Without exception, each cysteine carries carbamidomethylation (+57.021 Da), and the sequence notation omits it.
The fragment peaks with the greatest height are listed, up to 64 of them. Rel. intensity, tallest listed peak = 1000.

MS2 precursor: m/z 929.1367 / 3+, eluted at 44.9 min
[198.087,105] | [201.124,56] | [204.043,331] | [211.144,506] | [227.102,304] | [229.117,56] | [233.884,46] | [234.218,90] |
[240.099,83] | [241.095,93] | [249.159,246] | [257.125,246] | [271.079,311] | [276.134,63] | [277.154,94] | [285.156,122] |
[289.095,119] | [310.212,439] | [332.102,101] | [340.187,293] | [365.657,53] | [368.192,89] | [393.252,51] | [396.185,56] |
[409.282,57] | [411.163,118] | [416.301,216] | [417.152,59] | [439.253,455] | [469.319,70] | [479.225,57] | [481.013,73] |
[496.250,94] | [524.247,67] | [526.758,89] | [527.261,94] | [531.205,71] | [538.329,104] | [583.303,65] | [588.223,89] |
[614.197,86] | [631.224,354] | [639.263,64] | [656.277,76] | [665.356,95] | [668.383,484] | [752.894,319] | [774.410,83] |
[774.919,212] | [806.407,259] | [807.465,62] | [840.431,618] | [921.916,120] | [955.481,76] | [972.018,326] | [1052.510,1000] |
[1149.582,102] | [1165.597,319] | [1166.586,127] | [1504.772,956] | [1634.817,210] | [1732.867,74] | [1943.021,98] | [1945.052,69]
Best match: [Carbamyl]-CQQNGIVPIVEPEILPDGDHDLKR
Confidence: 0.90
Runners-up: -
PTMs: carbamylation on the N-terminus; Elemental formula: C119H193N35O40S; Monoisotopic mass: 2784.3865 Da; Precursor error: +0.6 ppm; Matched intensity: 67%; Cleavages seen: 10 of 23; Residues whose order the peaks leave open: Q3-G5, I6-V7, P8-E11, P12-I14, P16-D17, G18-D19, H20-D21, L22-R24
Fragment ions: [(1052.510, "y9"), (1504.772, "y13"), (840.431, "y7"), (211.144, "int PI"), (668.383, "y5"), (439.253, "int PIVE"), (310.212, "int IVP"), (631.224, "b5"), (204.043, "b1"), (972.018, "y17(2+)"), (1165.597, "y10"), (752.894, "y13(2+)"), (227.102, "int EP"), (340.187, "int PEI"), (257.125, "int QQ"), (416.301, "y3"), (285.156, "int NGI"), (332.102, "b2"), (1943.021, "y17"), (527.261, "y9(2+) iso1"), (526.758, "y9(2+)"), (614.197, "b5-17"), (583.303, "y10(2+)"), (409.282, "int VPIV"), (201.124, "int VE-28"), (229.117, "int VE")]

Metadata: The sample material stems from Homo sapiens. Fragmentation technique: HCD.